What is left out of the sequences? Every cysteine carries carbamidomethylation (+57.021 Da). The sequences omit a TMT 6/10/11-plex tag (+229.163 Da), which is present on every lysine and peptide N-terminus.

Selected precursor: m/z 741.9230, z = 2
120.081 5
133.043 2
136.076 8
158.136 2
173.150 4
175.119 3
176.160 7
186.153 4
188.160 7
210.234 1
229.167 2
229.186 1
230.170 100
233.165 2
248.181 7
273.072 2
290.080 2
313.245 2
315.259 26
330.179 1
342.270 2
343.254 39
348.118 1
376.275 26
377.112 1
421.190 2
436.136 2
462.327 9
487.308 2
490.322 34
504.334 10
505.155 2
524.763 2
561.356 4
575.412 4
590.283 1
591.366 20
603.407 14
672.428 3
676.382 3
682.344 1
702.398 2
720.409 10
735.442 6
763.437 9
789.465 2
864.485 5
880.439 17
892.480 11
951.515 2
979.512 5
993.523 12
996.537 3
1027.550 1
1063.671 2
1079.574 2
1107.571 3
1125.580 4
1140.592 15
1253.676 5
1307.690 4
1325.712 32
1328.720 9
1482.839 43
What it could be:
1. LFLCESQK [high, 99%]
Error: -0.2 ppm; Backbone bonds with an ion: 7 of 7; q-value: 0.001; Measured neutral mass: 1481.831 Da
Peak labels: 230.170 -> tag ion | 1482.839 -> precursor | 343.254 -> b(1) | 490.322 -> b(2) | 376.275 -> y(1) | 315.259 -> a(1) | 591.366 -> y(3) | 880.439 -> y(5) | 1140.592 -> y(7) | 603.407 -> b(3) | 993.523 -> y(6) | 892.480 -> b(5) | 720.409 -> y(4) | 504.334 -> y(2) | 462.327 -> a(2) | 763.437 -> b(4) | 735.442 -> a(4) | 979.512 -> b(6) | 864.485 -> a(5) | 120.081 -> imm. F | 575.412 -> a(3) | 1107.571 -> b(7) | 290.080 -> internal CE | 487.308 -> y(2)-NH3 | 133.043 -> imm. C(cam) | 702.398 -> y(4)-H2O | 951.515 -> a(6) | 1079.574 -> a(7) | 421.190 -> internal FLC | 377.112 -> internal CES

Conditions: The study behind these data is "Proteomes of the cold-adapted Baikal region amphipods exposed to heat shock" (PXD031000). Sample details: organism: Eulimnogammarus cyaneus; material: whole body; mixed conditions: heat shock (24.6 °C, 24 h), control 6 °C before and after exposition, pooled reference. The proteins underwent trypsin digestion. Which instrument? Q Exactive. Fragments with a clear isotope pattern were recalculated as singly charged ions.